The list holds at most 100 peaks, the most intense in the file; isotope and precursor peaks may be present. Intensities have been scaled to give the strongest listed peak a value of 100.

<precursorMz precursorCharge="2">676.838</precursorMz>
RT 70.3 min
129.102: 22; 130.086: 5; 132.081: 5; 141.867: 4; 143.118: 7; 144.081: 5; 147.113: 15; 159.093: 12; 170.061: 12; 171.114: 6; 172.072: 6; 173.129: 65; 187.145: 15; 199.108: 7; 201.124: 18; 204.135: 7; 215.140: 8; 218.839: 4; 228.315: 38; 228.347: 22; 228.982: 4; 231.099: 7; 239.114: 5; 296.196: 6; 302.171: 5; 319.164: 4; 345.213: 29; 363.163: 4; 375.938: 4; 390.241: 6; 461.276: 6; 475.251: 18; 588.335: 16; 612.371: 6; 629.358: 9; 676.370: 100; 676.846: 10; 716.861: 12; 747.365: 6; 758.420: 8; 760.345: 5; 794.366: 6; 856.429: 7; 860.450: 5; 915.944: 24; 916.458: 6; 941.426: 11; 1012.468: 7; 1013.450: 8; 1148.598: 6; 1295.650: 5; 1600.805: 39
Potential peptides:
* GIGLAFSSDDSGVK - good, 90%
Mods: none
Theoretical neutral mass: 1351.6620 Da
Cleavages seen: 7 of 13
Source protein: Myxococcus xanthus paralogous domain (NCTC10529_02036, A0AAX2J7V6)
Location: 95-108
Taxon: Kingella kingae
Residues whose order the peaks leave open: G3-L4, S7-D10, S11-V13
Marked peaks:
| m/z | ion |
|---|---|
| 147.113 | y1 |
| 390.241 | y4 |
| 794.366 | y8 |
| 941.426 | y9 |
| 1012.468 | y10 |
| 1295.650 | y13 |
| 171.114 | b2 |
| 129.102 | y1-H2O |
| 130.086 | y1-NH3 |
| 143.118 | a2 |
| 676.846 | precursor^2 |

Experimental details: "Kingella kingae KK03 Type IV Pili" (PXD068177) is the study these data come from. Source species: Kingella kingae PYKK081. Proteolytic enzyme: trypsin. Spectra were acquired on Orbitrap Exploris 480.